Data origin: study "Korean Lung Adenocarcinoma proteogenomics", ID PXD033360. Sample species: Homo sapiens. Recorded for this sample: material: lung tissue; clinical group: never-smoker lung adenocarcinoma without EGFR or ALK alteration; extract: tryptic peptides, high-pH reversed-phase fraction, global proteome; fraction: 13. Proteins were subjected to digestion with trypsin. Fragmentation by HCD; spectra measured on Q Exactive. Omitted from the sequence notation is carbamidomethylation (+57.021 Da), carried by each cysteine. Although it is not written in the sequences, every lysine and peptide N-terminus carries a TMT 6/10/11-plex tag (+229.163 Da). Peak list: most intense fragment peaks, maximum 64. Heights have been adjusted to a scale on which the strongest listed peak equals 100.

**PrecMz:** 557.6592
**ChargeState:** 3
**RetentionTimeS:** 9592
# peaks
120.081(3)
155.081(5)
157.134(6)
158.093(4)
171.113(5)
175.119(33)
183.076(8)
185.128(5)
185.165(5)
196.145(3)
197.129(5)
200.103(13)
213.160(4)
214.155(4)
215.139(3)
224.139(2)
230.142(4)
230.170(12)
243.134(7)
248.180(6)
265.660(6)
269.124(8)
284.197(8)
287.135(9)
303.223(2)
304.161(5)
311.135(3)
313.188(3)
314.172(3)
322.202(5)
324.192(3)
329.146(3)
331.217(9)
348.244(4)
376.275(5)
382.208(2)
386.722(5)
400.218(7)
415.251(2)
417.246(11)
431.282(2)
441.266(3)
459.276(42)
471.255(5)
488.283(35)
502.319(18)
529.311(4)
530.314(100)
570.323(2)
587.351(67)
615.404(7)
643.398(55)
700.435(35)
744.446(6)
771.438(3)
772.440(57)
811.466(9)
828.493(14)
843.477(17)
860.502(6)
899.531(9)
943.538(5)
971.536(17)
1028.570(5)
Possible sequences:
1. TQALEAQIVALER	confident, 99%
Modifications: only the fixed ones; Chemical formula: C70[13C]4H128N19[15N]O23; Calculated mass: 1669.9566 Da; Precursor error: -0.5 ppm; Matched intensity: 88%; Bonds covered: 12 of 12; Protein match: Golgin subfamily A member 1 (GOLGA1, Q92805); Position in protein: 412-424; Taxon: Homo sapiens; Measured neutral mass: 1669.956 Da
Annotated peaks:
157.134  int. AL-CO
158.093  y1-NH3
171.113  int. VA
175.119  y1
185.128  int. AL
185.165  int. IV-CO
200.103  int. QA
213.160  int. IV
215.139  int. LE-CO
230.170  tag ion
243.134  int. LE
284.197  int. IVA
287.135  y2-NH3
303.223  a1
304.161  y2
311.135  int. EAQ-H2O
313.188  int. QAL
314.172  int. ALE
329.146  int. EAQ
331.217  b1
400.218  y3-NH3
417.246  y3
431.282  a2
441.266  b2-H2O
459.276  b2
471.255  y4-NH3
488.283  y4
502.319  a3
530.314  b3
570.323  y5-NH3
587.351  y5
615.404  a4
643.398  b4
700.435  y6
744.446  a5
772.440  b5
811.466  y7-NH3
828.493  y7
843.477  b6
899.531  y8
943.538  a7
971.536  b7
1028.570  y9